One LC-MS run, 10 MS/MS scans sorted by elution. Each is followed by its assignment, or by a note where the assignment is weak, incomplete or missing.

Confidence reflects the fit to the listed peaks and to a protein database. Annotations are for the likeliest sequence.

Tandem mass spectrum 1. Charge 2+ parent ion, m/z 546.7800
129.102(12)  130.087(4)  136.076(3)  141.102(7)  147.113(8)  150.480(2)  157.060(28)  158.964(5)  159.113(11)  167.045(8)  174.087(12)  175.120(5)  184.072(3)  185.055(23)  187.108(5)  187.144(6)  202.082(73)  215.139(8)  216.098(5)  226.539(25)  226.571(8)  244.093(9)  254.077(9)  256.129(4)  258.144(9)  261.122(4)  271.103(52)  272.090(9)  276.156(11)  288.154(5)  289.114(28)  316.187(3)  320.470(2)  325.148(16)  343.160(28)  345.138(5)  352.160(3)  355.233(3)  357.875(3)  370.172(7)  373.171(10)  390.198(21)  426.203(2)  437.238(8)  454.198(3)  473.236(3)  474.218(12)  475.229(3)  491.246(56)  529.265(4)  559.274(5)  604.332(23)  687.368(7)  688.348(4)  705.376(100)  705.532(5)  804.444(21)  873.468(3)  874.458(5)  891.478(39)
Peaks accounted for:
147.113	y1 +K
276.156	y2 +E
390.198	y3 +N
491.246	y4 +T
604.332	y5 +I
705.376	y6 +T
804.444	y7 +V
891.478	y8 +S
202.082	b2 +SN
289.114	b3 +S
129.102	y1-H2O
130.087	y1-NH3
258.144	y2-H2O
373.171	y3-NH3
473.236	y4-H2O
474.218	y4-NH3
687.368	y6-H2O
688.348	y6-NH3
873.468	y8-H2O
874.458	y8-NH3
437.238	y8-H2O²⁺
184.072	b2-H2O
185.055	b2-NH3
271.103	b3-H2O
272.090	b3-NH3
370.172	b4-H2O
174.087	a2
261.122	a3
159.113	int(SV-CO)
187.108	int(SV)
187.144	int(TI-CO)
215.139	int(TI)
216.098	int(TN)
244.093	int(NE)
288.154	int(SVT)
316.187	int(TIT)
345.138	int(TNE)
Top hit: SNSVTITNEK
Certainty: confident, 99%
Precursor mass error: -0.4 ppm | Backbone bonds with an ion: 8 of 9 | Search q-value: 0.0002

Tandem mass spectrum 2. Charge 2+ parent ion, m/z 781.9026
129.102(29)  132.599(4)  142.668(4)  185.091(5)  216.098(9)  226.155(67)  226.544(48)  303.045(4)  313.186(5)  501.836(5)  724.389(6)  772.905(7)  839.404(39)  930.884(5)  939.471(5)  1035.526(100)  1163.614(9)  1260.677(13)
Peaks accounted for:
839.404	y7
1035.526	y9 +PV
1163.614	y10 +K
1260.677	y11 +P
216.098	b3 +SGA
772.905	prec-H2O²⁺
185.091	int(SP)
226.155	int(PK)
313.186	int(SPK)
Top hit: SGASPKPVPYPYGSR
Certainty: probable, 90%
Precursor mass error: +1.1 ppm | Backbone bonds with an ion: 5 of 14 | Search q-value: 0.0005

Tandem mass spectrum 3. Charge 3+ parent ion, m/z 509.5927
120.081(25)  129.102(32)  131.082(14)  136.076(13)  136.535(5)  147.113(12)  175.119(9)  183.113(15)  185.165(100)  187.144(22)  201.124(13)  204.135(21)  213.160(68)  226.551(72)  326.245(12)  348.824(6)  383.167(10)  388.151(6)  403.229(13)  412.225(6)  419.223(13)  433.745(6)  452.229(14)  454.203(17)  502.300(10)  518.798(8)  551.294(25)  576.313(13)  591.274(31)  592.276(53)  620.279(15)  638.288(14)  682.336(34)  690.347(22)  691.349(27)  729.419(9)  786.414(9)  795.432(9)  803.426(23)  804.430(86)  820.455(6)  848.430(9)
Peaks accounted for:
147.113	y1 +K
204.135	y2 +G
403.229	y4 +AQ
502.300	y5 +V
729.419	y7 +NL
433.745	y8²⁺ +H
518.798	y10²⁺ +GL
576.313	y11²⁺ +D
129.102	y1-H2O
201.124	a2
Top hit: EVM(ox)DGLHNLVAQGK
Certainty: probable, 90%
Precursor mass error: +0.3 ppm | Backbone bonds with an ion: 8 of 13 | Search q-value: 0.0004
Further peaks fit a co-eluting peptide: SSHAAPSPLMVYNR [z=3] - y1 175.119, b4 383.167, b5 454.203, y4 551.294, b7 638.288, y5 682.336, b9 848.430

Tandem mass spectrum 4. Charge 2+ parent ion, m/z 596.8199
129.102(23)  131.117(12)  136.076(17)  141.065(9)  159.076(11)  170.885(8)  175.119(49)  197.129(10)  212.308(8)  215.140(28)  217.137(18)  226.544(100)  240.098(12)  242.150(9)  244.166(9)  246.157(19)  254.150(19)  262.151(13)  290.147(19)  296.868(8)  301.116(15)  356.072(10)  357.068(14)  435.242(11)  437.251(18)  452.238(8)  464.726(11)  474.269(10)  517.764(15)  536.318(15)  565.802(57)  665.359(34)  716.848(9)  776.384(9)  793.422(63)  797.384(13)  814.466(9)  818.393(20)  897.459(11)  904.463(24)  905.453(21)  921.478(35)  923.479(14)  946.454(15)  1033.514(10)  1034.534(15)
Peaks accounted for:
175.119	y1 +R
437.251	y3 +YV
536.318	y4 +V
665.359	y5 +E
793.422	y6 +Q
921.478	y7 +Q
159.076	b2 +GT
452.238	y7-H2O²⁺
141.065	b2-H2O
254.150	b3-H2O
244.166	a3
136.076	imm Y
Top hit: GTLQQEVYVR
Certainty: confident, 99%
Precursor mass error: +0.4 ppm | Backbone bonds with an ion: 7 of 9 | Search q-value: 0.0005

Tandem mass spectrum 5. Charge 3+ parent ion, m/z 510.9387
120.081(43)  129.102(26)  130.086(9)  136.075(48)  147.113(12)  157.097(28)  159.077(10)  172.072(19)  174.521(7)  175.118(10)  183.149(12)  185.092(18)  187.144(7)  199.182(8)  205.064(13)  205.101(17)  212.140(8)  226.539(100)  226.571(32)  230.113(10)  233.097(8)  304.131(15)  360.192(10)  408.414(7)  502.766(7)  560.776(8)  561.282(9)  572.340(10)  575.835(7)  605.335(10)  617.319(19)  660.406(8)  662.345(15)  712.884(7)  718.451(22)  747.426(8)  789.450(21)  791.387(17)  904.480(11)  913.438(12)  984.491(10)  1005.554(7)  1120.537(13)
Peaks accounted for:
175.118	y1 +R
662.345	y5
791.387	y6 +E
904.480	y7 +L
1120.537	y9 +DT
560.776	y9²⁺
617.319	y10²⁺ +L
185.092	b2 +SP
157.097	a2
561.282	y9²⁺ 13C
Top hit: SPILDTLEETKER
Certainty: likely, 75%
Also possible: SPLLDTLEETKER [unlikely, 25%]
These differ only by I and L, which have the same mass.

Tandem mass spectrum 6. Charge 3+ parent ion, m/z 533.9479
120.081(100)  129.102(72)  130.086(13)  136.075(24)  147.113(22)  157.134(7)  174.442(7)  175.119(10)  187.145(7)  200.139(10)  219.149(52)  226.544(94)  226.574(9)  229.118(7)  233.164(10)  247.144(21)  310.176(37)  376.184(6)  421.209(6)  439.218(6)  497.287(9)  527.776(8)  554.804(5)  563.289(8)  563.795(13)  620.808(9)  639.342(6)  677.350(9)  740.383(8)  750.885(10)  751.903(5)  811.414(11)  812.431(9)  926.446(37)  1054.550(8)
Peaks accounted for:
147.113	y1 +K
310.176	y2 +Y
439.218	y3 +E
639.342	y5 +SL
740.383	y6 +T
811.414	y7 +A
926.446	y8 +D
1054.550	y9 +K
527.776	y9²⁺
563.289	y10²⁺ +A
620.808	y11²⁺ +D
677.350	y12²⁺ +L
750.885	y13²⁺ +F
247.144	b2 +VF
129.102	y1-H2O
130.086	y1-NH3
421.209	y3-H2O
219.149	a2
200.139	int(AK)
229.118	int(LD)
376.184	int(FLD)
120.081	imm F
136.075	imm Y
Top hit: VFLDAKDATSLEYK
Certainty: confident, 99%
Precursor mass error: +1.7 ppm | Backbone bonds with an ion: 12 of 13 | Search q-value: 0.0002

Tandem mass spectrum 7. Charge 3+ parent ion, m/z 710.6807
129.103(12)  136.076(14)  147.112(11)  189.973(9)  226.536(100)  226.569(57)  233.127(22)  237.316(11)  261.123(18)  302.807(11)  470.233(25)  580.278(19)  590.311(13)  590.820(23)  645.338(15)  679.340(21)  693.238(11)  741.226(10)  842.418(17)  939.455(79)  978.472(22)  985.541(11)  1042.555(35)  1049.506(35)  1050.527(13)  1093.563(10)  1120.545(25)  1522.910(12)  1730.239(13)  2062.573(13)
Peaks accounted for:
147.112	y1 +K
580.278	y5
679.340	y6 +V
842.418	y7 +Y
939.455	y8 +P
470.233	y8²⁺
978.472	b10
1049.506	b11 +A
1120.545	b12 +A
129.103	y1-H2O
136.076	imm Y
Top hit: ALANGHLEDGAAAPYVNGFDK
Certainty: probable, 90%
Precursor mass error: +1.2 ppm | Backbone bonds with an ion: 8 of 20 | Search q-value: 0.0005

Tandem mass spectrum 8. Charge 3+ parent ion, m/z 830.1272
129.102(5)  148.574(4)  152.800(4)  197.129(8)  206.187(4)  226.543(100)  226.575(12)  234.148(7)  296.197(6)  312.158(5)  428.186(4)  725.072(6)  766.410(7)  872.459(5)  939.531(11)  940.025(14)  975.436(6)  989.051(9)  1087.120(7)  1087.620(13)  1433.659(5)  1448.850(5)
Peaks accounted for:
234.148	y2 +SK
939.531	y17²⁺
989.051	y18²⁺ +V
1087.120	y20²⁺ +PV
129.102	y1-H2O
940.025	y17²⁺ 13C
1087.620	y20²⁺ 13C
Top hit: ISDPVVPYRETVKAESSIVALSK
Certainty: possible, 60%

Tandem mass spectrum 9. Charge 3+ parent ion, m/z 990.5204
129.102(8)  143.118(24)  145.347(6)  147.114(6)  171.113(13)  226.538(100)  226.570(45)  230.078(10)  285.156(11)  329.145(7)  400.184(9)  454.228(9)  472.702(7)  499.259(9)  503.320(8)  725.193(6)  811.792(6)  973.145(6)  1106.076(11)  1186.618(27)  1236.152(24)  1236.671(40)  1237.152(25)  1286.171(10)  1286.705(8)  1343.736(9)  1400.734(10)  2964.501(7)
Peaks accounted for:
147.114	y1 +K
503.320	y4 +EVK
1186.618	y20²⁺
1236.152	y21²⁺ +V
171.113	b2 +GI
285.156	b3 +N
400.184	b4 +D
499.259	b5 +V
129.102	y1-H2O
143.118	a2
329.145	int(NDV)
Top hit: GINDVVYEQRPIPDISDDEVLVEVKK
Certainty: probable, 90%
Precursor mass error: +0.0 ppm | Backbone bonds with an ion: 7 of 25 | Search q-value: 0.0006

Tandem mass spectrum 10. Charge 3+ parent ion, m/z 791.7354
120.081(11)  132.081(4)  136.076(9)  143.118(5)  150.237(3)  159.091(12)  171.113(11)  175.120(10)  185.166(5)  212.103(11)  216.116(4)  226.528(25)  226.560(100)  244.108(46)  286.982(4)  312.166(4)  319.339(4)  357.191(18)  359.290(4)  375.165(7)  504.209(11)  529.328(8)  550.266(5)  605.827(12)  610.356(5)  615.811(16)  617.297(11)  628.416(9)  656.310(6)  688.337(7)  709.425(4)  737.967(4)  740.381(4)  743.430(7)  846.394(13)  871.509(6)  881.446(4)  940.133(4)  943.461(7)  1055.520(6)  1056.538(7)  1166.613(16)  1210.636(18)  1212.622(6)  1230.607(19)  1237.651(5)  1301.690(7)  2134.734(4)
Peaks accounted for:
175.120	y1 +R
628.416	y5
743.430	y6 +D
871.509	y7 +Q
1230.607	y10 +PDM(ox)
615.811	y10²⁺
244.108	b2 +GW
357.191	b3 +I
1166.613	y10-CH4SO
1212.622	y10-H2O
1237.651	y11-CH4SO
1056.538	y18-H2O²⁺
1055.520	b9-NH3
216.116	a2
375.165	int(PNY)
504.209	int(PNYE)
617.297	int(PNYEL)
136.076	imm Y
159.091	imm W
Top hit: GWIVPNYELAPDM(ox)QDVQILR
Certainty: probable, 90%
Precursor mass error: +0.4 ppm | Backbone bonds with an ion: 7 of 19 | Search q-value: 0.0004

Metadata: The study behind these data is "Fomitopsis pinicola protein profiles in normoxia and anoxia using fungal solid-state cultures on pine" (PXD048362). The sample under study is from Fomitopsis pinicola. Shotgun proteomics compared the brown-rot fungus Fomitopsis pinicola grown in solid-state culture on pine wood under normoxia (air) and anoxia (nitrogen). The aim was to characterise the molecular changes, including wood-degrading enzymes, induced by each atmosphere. The digest was prepared with trypsin. The peptides were measured on Orbitrap Exploris 480.